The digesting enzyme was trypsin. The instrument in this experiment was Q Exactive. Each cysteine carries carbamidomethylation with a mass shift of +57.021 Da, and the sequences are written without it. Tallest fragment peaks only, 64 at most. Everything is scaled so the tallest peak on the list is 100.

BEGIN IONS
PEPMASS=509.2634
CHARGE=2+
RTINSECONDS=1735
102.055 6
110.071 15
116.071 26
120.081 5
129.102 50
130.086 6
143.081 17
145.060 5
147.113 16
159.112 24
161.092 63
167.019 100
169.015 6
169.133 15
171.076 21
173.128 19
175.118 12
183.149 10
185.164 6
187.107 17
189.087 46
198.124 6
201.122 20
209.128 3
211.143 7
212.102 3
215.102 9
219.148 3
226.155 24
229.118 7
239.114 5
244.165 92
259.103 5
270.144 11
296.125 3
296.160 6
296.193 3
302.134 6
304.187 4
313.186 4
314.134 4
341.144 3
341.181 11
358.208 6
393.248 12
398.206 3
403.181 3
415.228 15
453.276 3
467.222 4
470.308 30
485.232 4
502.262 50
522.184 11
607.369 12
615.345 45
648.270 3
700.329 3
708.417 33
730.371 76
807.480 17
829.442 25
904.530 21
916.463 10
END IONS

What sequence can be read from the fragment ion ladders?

The neutral mass of the precursor (m/z 509.2634, 2+) is 1016.512 Da.

Here is the y series, read from the C-terminus and starting from water plus a proton (19.018):
y1 147.113: +128.095 = K
y2 244.165: +97.052 = P
y3 358.208: +114.043 = N
y4 415.228: +57.020 = G
y5 502.262: +87.034 = S
y6 615.345: +113.083 = L/I
y7 730.371: +115.026 = D
y8 829.442: +99.071 = V
The whole peptide (MH+) lies 188.08 above the last y ion, matching a mass that would fit G + M, or S + T

For the b series, read from the N-terminus and start from a proton (1.007):
b2 189.087: +188.080 = a mass that would fit G + M, or S + T
b4 403.181: +214.094 = a mass that would fit D + V

That gives (188.080 Da)VDLSGNPK; these steps do not settle the rest. Read L as L or I.

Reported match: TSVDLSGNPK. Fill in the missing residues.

188.080 = TS (calculated 188.080)
Whole peptide: calculated 1016.514 Da, measured 1016.512.

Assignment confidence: secure
Peak labels: 129.102 = y1-H2O; 130.086 = y1-NH3; 145.060 = internal SG; 147.113 = y1; 159.112 = internal SV-CO; 161.092 = a2; 171.076 = b2-H2O; 173.128 = internal LS-CO; 187.107 = internal SV; 189.087 = b2; 201.122 = internal LS; 212.102 = internal NP; 215.102 = internal VD; 226.155 = y2-H2O; 229.118 = internal DL; 244.165 = y2; 259.103 = internal SGN; 270.144 = b3-H2O; 302.134 = internal SVD; 341.181 = y3-NH3; 358.208 = y3; 398.206 = y4-NH3; 403.181 = b4; 415.228 = y4; 485.232 = y5-NH3; 502.262 = y5; 615.345 = y6; 730.371 = y7; 829.442 = y8